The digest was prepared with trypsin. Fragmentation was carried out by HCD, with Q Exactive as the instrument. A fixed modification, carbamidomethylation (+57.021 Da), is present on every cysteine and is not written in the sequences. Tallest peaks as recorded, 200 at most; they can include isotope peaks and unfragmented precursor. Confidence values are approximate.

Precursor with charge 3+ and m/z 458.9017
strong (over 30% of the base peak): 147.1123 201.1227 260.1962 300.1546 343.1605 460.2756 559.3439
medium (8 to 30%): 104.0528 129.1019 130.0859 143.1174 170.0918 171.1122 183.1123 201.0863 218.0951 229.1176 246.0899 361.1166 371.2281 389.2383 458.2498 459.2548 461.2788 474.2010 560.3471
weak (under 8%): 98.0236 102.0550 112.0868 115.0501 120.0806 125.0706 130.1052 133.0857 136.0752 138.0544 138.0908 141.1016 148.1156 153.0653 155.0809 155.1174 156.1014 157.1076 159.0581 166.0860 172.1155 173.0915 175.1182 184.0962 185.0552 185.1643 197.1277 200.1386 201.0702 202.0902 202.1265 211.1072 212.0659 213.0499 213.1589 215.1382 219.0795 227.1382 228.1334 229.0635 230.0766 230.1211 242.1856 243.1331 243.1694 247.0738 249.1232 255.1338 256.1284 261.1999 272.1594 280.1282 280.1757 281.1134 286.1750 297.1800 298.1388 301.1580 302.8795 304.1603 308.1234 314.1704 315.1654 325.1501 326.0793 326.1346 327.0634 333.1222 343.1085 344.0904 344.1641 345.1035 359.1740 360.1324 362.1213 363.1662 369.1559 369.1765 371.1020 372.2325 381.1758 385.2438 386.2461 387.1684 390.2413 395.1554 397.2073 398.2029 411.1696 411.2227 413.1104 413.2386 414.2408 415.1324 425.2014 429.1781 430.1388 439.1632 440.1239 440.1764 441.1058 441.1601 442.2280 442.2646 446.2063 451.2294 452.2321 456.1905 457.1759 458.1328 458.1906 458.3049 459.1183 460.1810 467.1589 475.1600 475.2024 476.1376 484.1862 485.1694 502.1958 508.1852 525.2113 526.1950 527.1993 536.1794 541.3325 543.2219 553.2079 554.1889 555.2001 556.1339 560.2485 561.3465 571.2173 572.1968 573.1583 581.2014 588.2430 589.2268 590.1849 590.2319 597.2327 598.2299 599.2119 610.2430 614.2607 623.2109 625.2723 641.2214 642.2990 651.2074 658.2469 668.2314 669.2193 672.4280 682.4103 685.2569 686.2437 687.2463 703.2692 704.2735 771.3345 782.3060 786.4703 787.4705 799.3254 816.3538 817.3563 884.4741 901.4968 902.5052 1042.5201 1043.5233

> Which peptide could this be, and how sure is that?
VEMNENVLGELK
ID confidence: 90%
Other candidates: VENMENVLGELK [10%]

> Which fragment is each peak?
imm E at 102.0550; imm M at 104.0528; y1-H2O at 129.1019; y1-NH3 at 130.0859; y1-H2O M+1 at 130.1052; LG-CO internal at 143.1174; y1 at 147.1123; y1 M+1 at 148.1156; LG internal at 171.1122; LG internal M+1 at 172.1155; VL-CO internal at 185.1643; a2 at 201.1227; a2 M+1 at 202.1265; b2-H2O at 211.1072; VL internal at 213.1589; EL-CO internal at 215.1382; MN-CO internal at 218.0951; b2 at 229.1176; b2 M+1 at 230.1211; y2-H2O at 242.1856; EL internal at 243.1331; y2-NH3 at 243.1694; MN internal at 246.0899; y2 at 260.1962; y2 M+1 at 261.1999; y5++ at 280.1757; LGE internal at 300.1546; LGE internal M+1 at 301.1580; ENV-H2O internal at 325.1501; ENV internal at 343.1605; ENV internal M+1 at 344.1641; y3-H2O at 371.2281; y3-H2O M+1 at 372.2325; y3 at 389.2383; y3 M+1 at 390.2413; LGEL internal at 413.2386; LGEL internal M+1 at 414.2408; a4 at 446.2063; b4-H2O at 456.1905; b4-NH3 at 457.1759; b4 at 474.2010; b4 M+1 at 475.2024; y5-H2O at 541.3325; y5 at 559.3439; y5 M+1 at 560.3471; y5 M+2 at 561.3465; b7-NH3 at 799.3254; b7 at 816.3538; b7 M+1 at 817.3563; y8-NH3 at 884.4741; y8 at 901.4968; y8 M+1 at 902.5052

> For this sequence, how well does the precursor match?
The deviation from the calculated m/z of 458.9026 is -2.0 ppm.

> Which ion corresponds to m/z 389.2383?
The peak at m/z 389.2383 is the ion y3, which here means the last 3 residues (ELK), charge 1+.

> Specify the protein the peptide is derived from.
Ectopic P granules protein 5 homolog (Epg5, Q80TA9), residues 349 to 360.